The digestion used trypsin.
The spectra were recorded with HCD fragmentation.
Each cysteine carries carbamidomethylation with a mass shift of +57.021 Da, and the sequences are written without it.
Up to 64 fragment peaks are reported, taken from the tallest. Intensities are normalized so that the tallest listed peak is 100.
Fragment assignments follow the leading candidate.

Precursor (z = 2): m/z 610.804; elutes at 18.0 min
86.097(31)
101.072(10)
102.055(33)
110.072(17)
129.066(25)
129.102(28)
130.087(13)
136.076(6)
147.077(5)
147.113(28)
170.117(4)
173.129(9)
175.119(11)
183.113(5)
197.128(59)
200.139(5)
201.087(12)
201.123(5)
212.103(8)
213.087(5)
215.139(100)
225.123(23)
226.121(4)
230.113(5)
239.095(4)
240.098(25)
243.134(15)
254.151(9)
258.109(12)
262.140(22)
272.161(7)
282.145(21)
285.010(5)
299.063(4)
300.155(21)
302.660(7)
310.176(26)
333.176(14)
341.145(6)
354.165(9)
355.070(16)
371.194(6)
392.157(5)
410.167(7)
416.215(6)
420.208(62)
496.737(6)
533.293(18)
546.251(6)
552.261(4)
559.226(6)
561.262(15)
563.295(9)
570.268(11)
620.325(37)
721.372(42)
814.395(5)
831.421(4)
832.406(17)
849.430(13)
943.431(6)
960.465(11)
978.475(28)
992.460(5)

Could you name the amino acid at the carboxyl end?
Lysine [K].

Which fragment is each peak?
y1 +K = 147.113, y2 +D = 262.140, y3 +A = 333.176, y4 +S = 420.208, y5 +I = 533.293, y6 +S = 620.325, y7 +T = 721.372, y8 +Q = 849.430, y9 +E = 978.475, b2 +EI = 243.134, y1-H2O = 129.102, y1-NH3 = 130.087, y8-H2O = 831.421, y8-NH3 = 832.406, y8-H2O++ = 416.215, y9-H2O = 960.465, b2-H2O = 225.123, b3-H2O = 354.165, a1 = 102.055, a2 = 215.139, internal-SI-CO = 173.129, internal-SI-H2O = 183.113, internal-SI = 201.123, internal-QT-H2O = 212.103, internal-QT = 230.113, internal-EQ-H2O = 240.098, internal-ISA-H2O = 254.151, internal-EQ = 258.109, internal-ISA = 272.161, internal-IEQ = 371.194, Imm-L/I = 86.097, Imm-Q = 101.072

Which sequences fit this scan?
EIEQTSISADK
Probability: 99%
Also possible: -

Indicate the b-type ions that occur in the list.
b2.

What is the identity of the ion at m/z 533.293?
At m/z 533.293 the ion is y5, which denotes the last 5 residues (ISADK), charge 1+.

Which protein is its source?
Dynactin subunit (EmuJ_000871600, A0A068YCT6), residues 46 to 56.

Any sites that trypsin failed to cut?
Zero missed sites.